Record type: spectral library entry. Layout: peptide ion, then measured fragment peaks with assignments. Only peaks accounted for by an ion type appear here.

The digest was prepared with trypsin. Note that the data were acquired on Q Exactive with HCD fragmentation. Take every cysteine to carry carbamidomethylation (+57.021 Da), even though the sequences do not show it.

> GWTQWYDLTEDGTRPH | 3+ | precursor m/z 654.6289
101.07 <34> <Q immonium> | 110.07 <39> <H immonium> | 136.08 <66> <Y immonium> | 159.08 <22> <GT internal> | 159.09 <47> <W immonium>
216.11 <83> <a2> | 230.11 <77> <TQ internal> | 244.11 <100> <b2> | 253.13 <31> <y2> | 279.10 <20> <YD internal>
465.18 <21> <WYD internal> | 567.30 <82> <y5> | 682.33 <76> <y6> | 736.83 <19> <y12-17^2> | 745.34 <25> <y12^2>
811.37 <75> <y7> | 912.42 <82> <y8> | 1025.50 <34> <y9> | 1140.53 <53> <y10> | 1303.60 <34> <y11>
Reliability: confident, 99%